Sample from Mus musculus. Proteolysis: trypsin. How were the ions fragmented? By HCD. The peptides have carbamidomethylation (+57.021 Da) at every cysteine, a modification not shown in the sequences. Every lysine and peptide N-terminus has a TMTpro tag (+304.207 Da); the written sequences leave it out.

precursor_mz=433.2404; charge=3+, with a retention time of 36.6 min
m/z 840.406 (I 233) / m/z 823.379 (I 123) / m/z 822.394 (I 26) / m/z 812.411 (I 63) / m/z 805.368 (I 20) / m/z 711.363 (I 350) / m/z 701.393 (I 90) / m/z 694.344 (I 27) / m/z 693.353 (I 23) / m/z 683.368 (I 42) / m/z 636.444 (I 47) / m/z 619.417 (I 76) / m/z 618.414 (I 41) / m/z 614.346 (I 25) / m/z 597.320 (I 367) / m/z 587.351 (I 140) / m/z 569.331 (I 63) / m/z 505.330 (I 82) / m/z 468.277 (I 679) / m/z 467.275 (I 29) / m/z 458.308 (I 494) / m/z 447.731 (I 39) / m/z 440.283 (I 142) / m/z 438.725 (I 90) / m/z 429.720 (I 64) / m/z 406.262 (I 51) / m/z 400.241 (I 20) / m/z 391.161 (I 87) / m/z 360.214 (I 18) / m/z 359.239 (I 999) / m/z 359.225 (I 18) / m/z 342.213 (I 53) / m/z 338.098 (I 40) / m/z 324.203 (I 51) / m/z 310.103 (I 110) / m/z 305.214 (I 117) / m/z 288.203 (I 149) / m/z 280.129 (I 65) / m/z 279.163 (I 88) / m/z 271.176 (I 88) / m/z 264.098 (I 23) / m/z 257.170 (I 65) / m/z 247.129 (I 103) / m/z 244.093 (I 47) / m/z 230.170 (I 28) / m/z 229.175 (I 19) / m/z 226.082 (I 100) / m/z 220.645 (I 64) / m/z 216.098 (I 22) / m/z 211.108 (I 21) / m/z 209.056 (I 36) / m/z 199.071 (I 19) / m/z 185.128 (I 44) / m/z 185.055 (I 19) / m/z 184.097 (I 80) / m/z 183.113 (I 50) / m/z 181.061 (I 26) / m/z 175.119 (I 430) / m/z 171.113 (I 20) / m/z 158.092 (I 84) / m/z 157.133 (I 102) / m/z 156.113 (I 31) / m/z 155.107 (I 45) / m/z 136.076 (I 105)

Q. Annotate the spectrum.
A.
175.119  y1 +R
288.203  y2 +L
359.239  y3 +A
458.308  y4 +V
587.351  y5 +E
701.393  y6 +N
468.277  b1 +Y
597.320  b2 +E
711.363  b3 +N
840.406  b4 +E
158.092  y1-NH3
271.176  y2-NH3
342.213  y3-NH3
693.353  b3-H2O
822.394  b4-H2O
823.379  b4-NH3
440.283  a1
569.331  a2
683.368  a3
812.411  a4
157.133  internal AL-CO
171.113  internal VA
185.128  internal AL
216.098  internal EN-CO
226.082  internal EN-H2O
244.093  internal EN
136.076  Imm-Y
305.214  whole tag

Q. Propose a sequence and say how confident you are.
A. YENEVALR (99%)

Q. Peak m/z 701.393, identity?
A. What appears at m/z 701.393 is y6, namely the last 6 residues (NEVALR), charge 1+.

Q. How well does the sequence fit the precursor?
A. The m/z calculates to 433.2406, so the error is -0.4 ppm.